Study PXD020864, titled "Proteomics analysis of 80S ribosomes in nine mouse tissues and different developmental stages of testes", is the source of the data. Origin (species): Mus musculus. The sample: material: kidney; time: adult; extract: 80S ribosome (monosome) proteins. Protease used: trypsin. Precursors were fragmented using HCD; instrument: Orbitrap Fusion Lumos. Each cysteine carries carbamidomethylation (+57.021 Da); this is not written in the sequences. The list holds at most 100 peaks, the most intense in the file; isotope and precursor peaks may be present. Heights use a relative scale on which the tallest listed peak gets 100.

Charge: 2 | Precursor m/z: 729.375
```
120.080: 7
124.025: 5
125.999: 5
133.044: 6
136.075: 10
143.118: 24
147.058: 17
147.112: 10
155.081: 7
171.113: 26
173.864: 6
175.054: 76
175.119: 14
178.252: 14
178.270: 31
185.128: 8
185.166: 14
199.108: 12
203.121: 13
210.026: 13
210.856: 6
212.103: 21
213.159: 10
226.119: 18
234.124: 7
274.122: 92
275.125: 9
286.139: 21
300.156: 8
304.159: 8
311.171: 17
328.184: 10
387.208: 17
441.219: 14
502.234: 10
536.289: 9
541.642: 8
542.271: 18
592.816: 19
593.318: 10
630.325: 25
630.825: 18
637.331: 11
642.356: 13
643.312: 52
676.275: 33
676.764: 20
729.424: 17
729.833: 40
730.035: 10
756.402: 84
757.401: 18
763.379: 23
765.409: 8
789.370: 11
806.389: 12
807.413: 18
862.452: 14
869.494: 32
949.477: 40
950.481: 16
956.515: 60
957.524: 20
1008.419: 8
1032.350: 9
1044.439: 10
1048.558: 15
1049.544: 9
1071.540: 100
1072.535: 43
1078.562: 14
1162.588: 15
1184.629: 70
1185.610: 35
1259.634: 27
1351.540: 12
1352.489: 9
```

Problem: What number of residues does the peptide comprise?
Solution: 12 residues in total.

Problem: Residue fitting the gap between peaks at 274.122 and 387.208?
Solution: With a residue mass of 113.084, leucine or isoleucine (L/I) matches the gap of 113.086.

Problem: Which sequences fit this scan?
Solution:
- [+43.0058]-MVLDSILTTHER (prob. 85%)

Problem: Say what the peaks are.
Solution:
a1 147.058
b1 175.054
y1 175.119
internal-VL-CO 185.166
internal-VL 213.159
b2 274.122
b2 isotope 275.125
y2 304.159
internal-VLD 328.184
b3 387.208
y3 441.219
b4 502.234
y4 542.271
y10^2+ 592.816
y10^2+ isotope 593.318
y11^2+ 642.356
y5 643.312
y6 756.402
y6 isotope 757.401
y7 869.494
y8 956.515
y8 isotope 957.524
y9 1071.540
y9 isotope 1072.535
y10 1184.629

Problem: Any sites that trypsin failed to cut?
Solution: Zero missed sites.

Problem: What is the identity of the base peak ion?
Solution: m/z 1071.540: y9, the last 9 residues (DSILTTHER), charge 1+.

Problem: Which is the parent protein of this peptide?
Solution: Large ribosomal subunit protein mL48 (Mrpl48, E9QPQ8), residues 143 to 154.

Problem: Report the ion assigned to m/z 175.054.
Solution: The peak at m/z 175.054 belongs to b1, i.e. the first residue (M), charge 1+.